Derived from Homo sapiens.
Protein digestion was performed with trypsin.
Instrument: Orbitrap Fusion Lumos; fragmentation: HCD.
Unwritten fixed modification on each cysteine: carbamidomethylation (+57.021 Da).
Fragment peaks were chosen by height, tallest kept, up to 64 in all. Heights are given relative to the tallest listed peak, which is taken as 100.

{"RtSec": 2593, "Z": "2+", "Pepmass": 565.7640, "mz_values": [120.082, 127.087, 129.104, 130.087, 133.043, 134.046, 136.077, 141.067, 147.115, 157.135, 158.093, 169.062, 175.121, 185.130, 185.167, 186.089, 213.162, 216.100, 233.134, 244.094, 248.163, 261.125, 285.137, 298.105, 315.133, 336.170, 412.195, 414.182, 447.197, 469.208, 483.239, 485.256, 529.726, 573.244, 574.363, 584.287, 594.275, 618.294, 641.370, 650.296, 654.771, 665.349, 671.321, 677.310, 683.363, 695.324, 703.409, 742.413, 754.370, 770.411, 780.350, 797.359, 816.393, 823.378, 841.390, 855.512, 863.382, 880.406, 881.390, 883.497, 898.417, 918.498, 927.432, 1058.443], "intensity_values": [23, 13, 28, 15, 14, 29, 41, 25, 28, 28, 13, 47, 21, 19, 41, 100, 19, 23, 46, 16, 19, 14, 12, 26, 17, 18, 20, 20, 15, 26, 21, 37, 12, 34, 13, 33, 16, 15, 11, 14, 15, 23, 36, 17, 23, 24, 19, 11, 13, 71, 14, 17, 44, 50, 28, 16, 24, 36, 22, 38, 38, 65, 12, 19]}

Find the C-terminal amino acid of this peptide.
D (aspartate).

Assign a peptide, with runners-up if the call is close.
{"ANEPTHFTVD": 0.99}

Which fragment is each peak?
{"immonium F": 120.082, "y1": 134.046, "a2": 158.093, "b2-NH3": 169.062, "b2": 186.089, "b3-NH3": 298.105, "b3": 315.133, "int. PTH": 336.170, "int. PTHF": 483.239, "int. HFTV": 485.256, "int. PTHFT": 584.287, "y5": 618.294, "b6": 650.296, "b7": 797.359, "y7": 816.393, "b8-H2O": 880.406, "b8-NH3": 881.390, "b8": 898.417, "y8-H2O": 927.432}

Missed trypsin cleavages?
The peptide contains none.

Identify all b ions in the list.
b2, b3, b6, b7 and b8.